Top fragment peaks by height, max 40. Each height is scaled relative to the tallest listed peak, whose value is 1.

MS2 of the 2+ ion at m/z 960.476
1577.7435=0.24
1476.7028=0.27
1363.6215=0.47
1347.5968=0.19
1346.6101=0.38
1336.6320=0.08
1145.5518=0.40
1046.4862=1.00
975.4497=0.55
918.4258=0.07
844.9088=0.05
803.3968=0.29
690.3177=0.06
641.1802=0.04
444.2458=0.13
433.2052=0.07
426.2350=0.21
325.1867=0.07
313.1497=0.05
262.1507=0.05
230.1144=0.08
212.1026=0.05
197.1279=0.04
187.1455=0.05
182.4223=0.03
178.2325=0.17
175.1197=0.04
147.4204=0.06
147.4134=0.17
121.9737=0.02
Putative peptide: ITQTIW(+31.99)VAGDLNNAESR
Conf.: strong
Lower-ranked matches: none
Mods: dioxidation on W6
Calculated monoisotopic mass: 1918.9385 Da
Cleavages seen: 11 of 16
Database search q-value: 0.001
Protein: UDP-glucose:glycoprotein glucosyltransferase (LOC113492729, A0A7E5VCZ8)
Position in protein: 764-780
Residues whose order the peaks leave open: I1-Q3, N12-E15
Peak assignments:
1577.7435=0.24 "y14"
1476.7028=0.27 "y13"
1363.6215=0.47 "y12"
1347.5968=0.19 "?"
1346.6101=0.38 "y12-NH3"
1336.6320=0.08 "?"
1145.5518=0.40 "y11"
1046.4862=1.00 "y10"
975.4497=0.55 "y9"
918.4258=0.07 "y8"
844.9088=0.05 "?"
803.3968=0.29 "y7"
690.3177=0.06 "y6"
641.1802=0.04 "?"
444.2458=0.13 "b4"
433.2052=0.07 "internal TIW(+31.99)"
426.2350=0.21 "b4-H2O"
325.1867=0.07 "b3-H2O"
313.1497=0.05 "?"
262.1507=0.05 "y2"
230.1144=0.08 "internal TQ"
212.1026=0.05 "internal TQ-H2O"
197.1279=0.04 "b2-H2O"
187.1455=0.05 "a2"
182.4223=0.03 "?"
178.2325=0.17 "?"
175.1197=0.04 "y1"
147.4204=0.06 "?"
147.4134=0.17 "?"
121.9737=0.02 "?"

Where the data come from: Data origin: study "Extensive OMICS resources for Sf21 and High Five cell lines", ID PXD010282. Species in the dataset: Spodoptera frugiperda and Trichoplusia ni. Sample details: strain: High Five; material: cells; extract: tryptic peptides, high pH reversed-phase prefractionated; method: MaxQuant Andromeda peak list, HCD FTMS. Digest: trypsin. Where isotope peaks gave a fragment's charge, it was converted to its singly charged m/z.